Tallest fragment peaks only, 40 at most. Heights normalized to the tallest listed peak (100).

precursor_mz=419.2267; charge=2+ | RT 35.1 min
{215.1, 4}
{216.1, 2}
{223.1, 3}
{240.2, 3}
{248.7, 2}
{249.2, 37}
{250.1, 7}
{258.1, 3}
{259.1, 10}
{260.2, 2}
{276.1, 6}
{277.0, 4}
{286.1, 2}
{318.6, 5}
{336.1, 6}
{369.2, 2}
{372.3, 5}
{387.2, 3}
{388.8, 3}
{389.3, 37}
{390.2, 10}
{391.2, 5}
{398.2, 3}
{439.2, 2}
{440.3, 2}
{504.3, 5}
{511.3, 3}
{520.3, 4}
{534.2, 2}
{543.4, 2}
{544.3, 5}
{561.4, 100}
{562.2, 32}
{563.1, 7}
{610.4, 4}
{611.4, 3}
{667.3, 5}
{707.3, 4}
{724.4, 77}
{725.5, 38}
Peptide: IYGDITR (moderate); LYGDLTR (very weak)
Fragment matches, taking the likeliest candidate: y2 = 276.1, y3 = 389.3, y4 = 504.3, y5 = 561.4, y6 = 724.4, y2-H2O = 258.1, y3-NH3 = 372.3, y6-NH3 = 707.3, a2 = 249.2, b2-H2O or y2-NH3 = 259.1, y3 13C = 390.2, y6 13C = 725.5

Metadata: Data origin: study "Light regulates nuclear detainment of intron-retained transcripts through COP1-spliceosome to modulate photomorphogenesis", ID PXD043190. Derived from Arabidopsis thaliana. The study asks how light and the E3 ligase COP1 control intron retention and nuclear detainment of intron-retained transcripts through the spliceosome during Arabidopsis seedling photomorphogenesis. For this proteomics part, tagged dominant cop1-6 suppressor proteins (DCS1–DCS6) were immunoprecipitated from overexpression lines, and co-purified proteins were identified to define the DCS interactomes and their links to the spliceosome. Conditions of this sample: genotype: DCS6 overexpression (YFP tag); treatment: immunoprecipitation bait DCS6 (YFP tag). The proteins had been digested by trypsin. Acquisition details: instrument Orbitrap Fusion, fragmentation HCD. Fragment masses are of low resolution, good to about 0.5 m/z.